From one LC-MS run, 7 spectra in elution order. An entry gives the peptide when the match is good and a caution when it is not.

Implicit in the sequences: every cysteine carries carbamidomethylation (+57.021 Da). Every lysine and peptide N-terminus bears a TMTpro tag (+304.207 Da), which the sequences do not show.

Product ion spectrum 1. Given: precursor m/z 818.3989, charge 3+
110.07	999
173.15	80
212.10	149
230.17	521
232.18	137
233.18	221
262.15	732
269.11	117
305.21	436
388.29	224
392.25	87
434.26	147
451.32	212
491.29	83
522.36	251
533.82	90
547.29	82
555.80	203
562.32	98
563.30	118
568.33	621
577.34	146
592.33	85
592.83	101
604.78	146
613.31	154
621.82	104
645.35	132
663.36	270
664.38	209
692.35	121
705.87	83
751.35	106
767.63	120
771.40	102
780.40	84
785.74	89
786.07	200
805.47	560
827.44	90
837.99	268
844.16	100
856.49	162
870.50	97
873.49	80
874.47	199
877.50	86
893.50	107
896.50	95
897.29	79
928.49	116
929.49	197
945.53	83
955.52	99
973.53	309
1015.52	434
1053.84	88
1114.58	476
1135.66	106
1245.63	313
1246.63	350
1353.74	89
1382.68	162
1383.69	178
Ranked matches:
- STS(ph)TPNVHMVSTTLHVDSR: 0.40
- STST(ph)PNVHMVSTTLHVDSR: 0.35
- ST(ph)STPNVHMVSTTLHVDSR: 0.20
The fragments leave the site open.
Fragment matches for the leading candidate:
m/z 262.15: y(2)
m/z 613.31: y(5)
m/z 827.44: y(7)
m/z 928.49: y(8)
m/z 1015.52: y(9)
m/z 1114.58: y(10)
m/z 1245.63: y(11)
m/z 1382.68: y(12)
m/z 392.25: b(1)
m/z 604.78: b(8)++
m/z 562.32: b(3)-H3PO4
m/z 663.36: b(4)-H3PO4
m/z 973.53: b(7)-H3PO4
m/z 555.80: b(8)-H3PO4++
m/z 785.74: parent-H3PO4+++
m/z 110.07: imm H
m/z 305.21: whole tag
m/z 786.07: parent-H3PO4+++ iso1
m/z 1246.63: y(11) iso1
m/z 1383.69: y(12) iso1

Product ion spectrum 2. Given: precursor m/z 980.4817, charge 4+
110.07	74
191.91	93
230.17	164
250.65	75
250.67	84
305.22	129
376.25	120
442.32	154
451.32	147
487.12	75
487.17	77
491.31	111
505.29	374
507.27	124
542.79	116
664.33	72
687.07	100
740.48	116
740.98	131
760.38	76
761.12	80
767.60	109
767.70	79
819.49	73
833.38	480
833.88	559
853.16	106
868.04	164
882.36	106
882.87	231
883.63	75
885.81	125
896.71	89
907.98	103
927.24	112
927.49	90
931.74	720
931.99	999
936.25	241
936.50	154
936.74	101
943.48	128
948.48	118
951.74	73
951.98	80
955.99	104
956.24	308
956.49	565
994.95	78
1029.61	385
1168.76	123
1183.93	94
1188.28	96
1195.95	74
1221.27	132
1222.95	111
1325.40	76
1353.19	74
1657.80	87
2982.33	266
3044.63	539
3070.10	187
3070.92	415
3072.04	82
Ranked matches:
- AEPHS(ph)EDDSRDAS(ph)PPEPASPTIGLDKK: 0.55
- AEPHSEDDS(ph)RDAS(ph)PPEPASPTIGLDKK: 0.25
- AEPHS(ph)EDDS(ph)RDASPPEPASPTIGLDKK: 0.10
The fragments leave the site open.
Fragment matches for the leading candidate:
m/z 451.32: y(1)
m/z 883.63: y(2)
m/z 442.32: y(2)++
m/z 1168.76: y(5)
m/z 740.48: y(8)++
m/z 868.04: y(11)++
m/z 1029.61: y(14)++
m/z 376.25: b(1)
m/z 505.29: b(2)
m/z 936.74: b(23)+++
m/z 491.31: y(3)-NH3++
m/z 882.36: b(13)-H3PO4++
m/z 955.99: parent-H3PO4++++
m/z 110.07: imm H
m/z 305.22: whole tag
m/z 740.98: y(8)++ iso1
m/z 956.24: parent-H3PO4++++ iso1
m/z 956.49: parent-H3PO4++++ iso2

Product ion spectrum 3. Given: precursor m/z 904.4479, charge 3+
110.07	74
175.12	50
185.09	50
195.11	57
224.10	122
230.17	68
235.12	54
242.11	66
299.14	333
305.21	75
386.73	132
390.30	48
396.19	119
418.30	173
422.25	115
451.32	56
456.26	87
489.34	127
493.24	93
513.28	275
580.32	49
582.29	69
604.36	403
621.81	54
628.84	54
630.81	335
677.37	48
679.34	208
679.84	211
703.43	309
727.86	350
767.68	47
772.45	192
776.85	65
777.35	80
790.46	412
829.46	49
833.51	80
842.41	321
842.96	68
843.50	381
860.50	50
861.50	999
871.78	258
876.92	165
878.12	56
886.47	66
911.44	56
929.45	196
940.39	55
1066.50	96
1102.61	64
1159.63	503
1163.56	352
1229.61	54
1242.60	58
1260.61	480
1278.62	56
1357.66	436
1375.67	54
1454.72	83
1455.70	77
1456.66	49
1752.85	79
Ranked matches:
- LADVSAPSGGPPPPHSPYS(ph)GPPSR: 0.99
Molecular formula: C111[13C]7H181N30[15N]2O39P
Calculated mass: 2710.3077 Da
Cleavages seen: 13 of 23
Order not shown by the fragments: P7-G9, P11-H15, P17-S19, P21-S23
Fragment matches:
m/z 175.12: y(1)
m/z 456.26: y(4)
m/z 513.28: y(5)
m/z 940.39: y(8)
m/z 776.85: y(14)++
m/z 418.30: b(1)
m/z 489.34: b(2)
m/z 604.36: b(3)
m/z 703.43: b(4)
m/z 790.46: b(5)
m/z 861.50: b(6)
m/z 1102.61: b(9)
m/z 1159.63: b(10)
m/z 842.96: b(15)++
m/z 886.47: b(16)++
m/z 842.41: y(8)-H3PO4
m/z 929.45: y(9)-H3PO4
m/z 1066.50: y(10)-H3PO4
m/z 1163.56: y(11)-H3PO4
m/z 1260.61: y(12)-H3PO4
m/z 630.81: y(12)-H3PO4++
m/z 1357.66: y(13)-H3PO4
m/z 679.34: y(13)-H3PO4++
m/z 1454.72: y(14)-H3PO4
m/z 727.86: y(14)-H3PO4++
m/z 1752.85: y(18)-H3PO4
m/z 876.92: y(18)-H3PO4++
m/z 772.45: b(5)-H2O
m/z 390.30: a(1)
m/z 833.51: a(6)
m/z 871.78: parent-H3PO4+++
m/z 185.09: int(PS)
m/z 195.11: int(PP)
m/z 224.10: int(PSG-H2O)
m/z 235.12: int(PH)
m/z 242.11: int(PSG)
m/z 299.14: int(PSGG)
m/z 396.19: int(PSGGP)
m/z 493.24: int(PSGGPP)
m/z 110.07: imm H
m/z 305.21: whole tag
m/z 679.84: y(13)-H3PO4++ iso1
m/z 777.35: y(14)++ iso1

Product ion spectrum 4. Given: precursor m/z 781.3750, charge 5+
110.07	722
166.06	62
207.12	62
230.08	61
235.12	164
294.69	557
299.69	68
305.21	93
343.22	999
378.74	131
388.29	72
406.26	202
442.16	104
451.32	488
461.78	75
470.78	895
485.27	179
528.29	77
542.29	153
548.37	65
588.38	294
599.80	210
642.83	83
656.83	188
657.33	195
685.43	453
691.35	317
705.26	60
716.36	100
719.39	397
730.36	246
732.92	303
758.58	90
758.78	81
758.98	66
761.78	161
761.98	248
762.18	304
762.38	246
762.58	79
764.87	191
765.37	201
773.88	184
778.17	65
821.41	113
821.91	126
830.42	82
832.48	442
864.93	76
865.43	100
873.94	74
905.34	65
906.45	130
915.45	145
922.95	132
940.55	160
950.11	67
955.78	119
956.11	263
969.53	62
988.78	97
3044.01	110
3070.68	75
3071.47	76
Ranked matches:
- TPSELHNDNFSLSTIAEGS(ph)HPNDDPSAPHK: 0.35
- TPSELHNDNFS(ph)LSTIAEGSHPNDDPSAPHK: 0.30
- TPSELHNDNFSLS(ph)TIAEGSHPNDDPSAPHK: 0.20
- TPSELHNDNFSLST(ph)IAEGSHPNDDPSAPHK: 0.15
The fragments leave the site open.
Fragment matches for the leading candidate:
m/z 451.32: y(1)
m/z 588.38: y(2)
m/z 294.69: y(2)++
m/z 685.43: y(3)
m/z 343.22: y(3)++
m/z 378.74: y(4)++
m/z 940.55: y(6)
m/z 470.78: y(6)++
m/z 528.29: y(7)++
m/z 642.83: y(9)++
m/z 691.35: y(10)++
m/z 406.26: b(1)
m/z 719.39: b(4)
m/z 832.48: b(5)
m/z 969.53: b(6)
m/z 485.27: b(6)++
m/z 542.29: b(7)++
m/z 599.80: b(8)++
m/z 656.83: b(9)++
m/z 730.36: b(10)++
m/z 773.88: b(11)++
m/z 830.42: b(12)++
m/z 873.94: b(13)++
m/z 461.78: y(6)-H2O++
m/z 922.95: y(15)-H3PO4++
m/z 764.87: b(11)-H2O++
m/z 765.37: b(11)-NH3++
m/z 821.41: b(12)-H2O++
m/z 821.91: b(12)-NH3++
m/z 864.93: b(13)-H2O++
m/z 865.43: b(13)-NH3++
m/z 915.45: b(14)-H2O++
m/z 761.78: parent-H3PO4^5
m/z 207.12: int(HP-CO)
m/z 230.08: int(ND)
m/z 235.12: int(HP)
m/z 442.16: int(PNDD)
m/z 110.07: imm H
m/z 305.21: whole tag
m/z 657.33: b(9)++ iso1
m/z 761.98: parent-H3PO4^5 iso1
m/z 762.18: parent-H3PO4^5 iso2
m/z 762.38: parent-H3PO4^5 iso3

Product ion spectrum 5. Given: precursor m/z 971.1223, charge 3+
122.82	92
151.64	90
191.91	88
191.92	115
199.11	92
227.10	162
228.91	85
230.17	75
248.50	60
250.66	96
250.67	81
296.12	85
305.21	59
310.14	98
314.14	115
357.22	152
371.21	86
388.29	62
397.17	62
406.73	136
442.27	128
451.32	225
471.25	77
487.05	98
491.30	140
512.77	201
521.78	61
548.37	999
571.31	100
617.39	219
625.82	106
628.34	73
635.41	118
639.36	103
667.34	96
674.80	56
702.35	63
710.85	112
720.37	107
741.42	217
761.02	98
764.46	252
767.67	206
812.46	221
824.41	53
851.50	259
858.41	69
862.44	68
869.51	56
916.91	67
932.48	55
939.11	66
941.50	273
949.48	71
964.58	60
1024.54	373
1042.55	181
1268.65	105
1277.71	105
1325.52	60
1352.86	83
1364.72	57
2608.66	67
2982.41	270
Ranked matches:
- HEGLAETPETS(ph)PESLSFS(ph)PK: 0.75
- HEGLAETPET(ph)SPESLSFS(ph)PK: 0.10
- HEGLAET(ph)PETSPESLSFS(ph)PK: 0.10
The fragments leave the site open.
Fragment matches for the leading candidate:
m/z 451.32: y(1)
m/z 548.37: y(2)
m/z 862.44: y(4)
m/z 949.48: y(5)
m/z 442.27: b(1)
m/z 571.31: b(2)
m/z 628.34: b(3)
m/z 741.42: b(4)
m/z 371.21: b(4)++
m/z 812.46: b(5)
m/z 406.73: b(5)++
m/z 941.50: b(6)
m/z 471.25: b(6)++
m/z 1042.55: b(7)
m/z 521.78: b(7)++
m/z 1268.65: b(9)
m/z 617.39: y(3)-H3PO4
m/z 764.46: y(4)-H3PO4
m/z 851.50: y(5)-H3PO4
m/z 964.58: y(6)-H3PO4
m/z 1277.71: y(9)-H3PO4
m/z 639.36: y(9)-H3PO4++
m/z 1024.54: b(7)-H2O
m/z 512.77: b(7)-H2O++
m/z 625.82: b(9)-H2O++
m/z 199.11: int(TP)
m/z 227.10: int(PE)
m/z 296.12: int(PES-H2O)
m/z 314.14: int(PES)
m/z 305.21: whole tag

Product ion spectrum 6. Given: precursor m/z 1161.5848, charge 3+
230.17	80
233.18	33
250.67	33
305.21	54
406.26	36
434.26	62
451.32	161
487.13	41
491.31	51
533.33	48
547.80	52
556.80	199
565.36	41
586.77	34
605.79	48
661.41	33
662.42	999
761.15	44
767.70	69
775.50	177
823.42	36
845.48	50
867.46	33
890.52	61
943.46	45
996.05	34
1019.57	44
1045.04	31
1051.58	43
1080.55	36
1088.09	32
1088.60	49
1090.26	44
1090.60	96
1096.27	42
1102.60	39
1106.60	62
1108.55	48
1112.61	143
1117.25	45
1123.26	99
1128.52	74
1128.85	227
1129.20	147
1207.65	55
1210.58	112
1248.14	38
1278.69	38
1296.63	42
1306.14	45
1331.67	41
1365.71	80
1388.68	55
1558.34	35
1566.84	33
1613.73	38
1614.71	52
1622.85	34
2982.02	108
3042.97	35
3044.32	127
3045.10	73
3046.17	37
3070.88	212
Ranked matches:
- EVS(ph)SRPST(ph)PGLSVVSGISATSEDIPNK: 0.35
- EVSS(ph)RPST(ph)PGLSVVSGISATSEDIPNK: 0.25
- EVS(ph)SRPS(ph)TPGLSVVSGISATSEDIPNK: 0.20
- EVSS(ph)RPS(ph)TPGLSVVSGISATSEDIPNK: 0.15
The fragments leave the site open.
Fragment matches for the leading candidate:
m/z 451.32: y(1)
m/z 565.36: y(2)
m/z 662.42: y(3)
m/z 775.50: y(4)
m/z 890.52: y(5)
m/z 1019.57: y(6)
m/z 1106.60: y(7)
m/z 1207.65: y(8)
m/z 1278.69: y(9)
m/z 1365.71: y(10)
m/z 1622.85: y(13)
m/z 1088.09: y(19)++
m/z 434.26: b(1)
m/z 533.33: b(2)
m/z 943.46: b(5)
m/z 1088.60: y(7)-H2O
m/z 845.48: b(5)-H3PO4
m/z 1210.58: b(8)-H3PO4
m/z 605.79: b(8)-H3PO4++
m/z 406.26: a(1)
m/z 305.21: whole tag

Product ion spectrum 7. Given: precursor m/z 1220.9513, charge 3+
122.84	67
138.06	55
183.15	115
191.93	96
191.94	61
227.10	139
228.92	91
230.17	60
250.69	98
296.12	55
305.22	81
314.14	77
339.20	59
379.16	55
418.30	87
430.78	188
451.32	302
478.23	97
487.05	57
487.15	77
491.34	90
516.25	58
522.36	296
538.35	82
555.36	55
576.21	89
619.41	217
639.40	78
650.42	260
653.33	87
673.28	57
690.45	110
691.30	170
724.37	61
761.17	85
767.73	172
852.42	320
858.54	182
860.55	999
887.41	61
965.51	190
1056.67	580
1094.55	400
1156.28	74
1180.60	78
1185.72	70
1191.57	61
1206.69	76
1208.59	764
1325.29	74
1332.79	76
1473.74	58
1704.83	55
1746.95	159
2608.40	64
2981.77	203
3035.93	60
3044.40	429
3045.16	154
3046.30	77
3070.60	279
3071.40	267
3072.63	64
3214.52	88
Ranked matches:
- STCAQLENPS(ph)VETLPESTFEPVPIQAK: 0.70
- STCAQLENPSVET(ph)LPESTFEPVPIQAK: 0.20
The fragments leave the site open.
Fragment matches for the leading candidate:
m/z 451.32: y(1)
m/z 522.36: y(2)
m/z 650.42: y(3)
m/z 860.55: y(5)
m/z 430.78: y(5)++
m/z 1056.67: y(7)
m/z 1185.72: y(8)
m/z 1332.79: y(9)
m/z 653.33: b(3)
m/z 724.37: b(4)
m/z 852.42: b(5)
m/z 965.51: b(6)
m/z 1094.55: b(7)
m/z 1208.59: b(8)
m/z 3070.60: y(25)-H3PO4
m/z 1191.57: b(8)-NH3
m/z 1473.74: b(11)-H3PO4
m/z 1180.60: a(8)
m/z 227.10: int(PE)
m/z 296.12: int(PES-H2O)
m/z 314.14: int(PES)
m/z 339.20: int(PIQ)
m/z 691.30: int(PESTFE)
m/z 305.22: whole tag

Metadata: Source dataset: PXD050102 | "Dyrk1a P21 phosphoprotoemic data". The sample derives from Mus musculus. Recorded for this sample: material: whole brain; time: postnatal day 21; extract: phosphopeptide immunoaffinity enrichment. Proteins were digested with trypsin. Peptides were fragmented with HCD and the spectra were recorded on Orbitrap Fusion.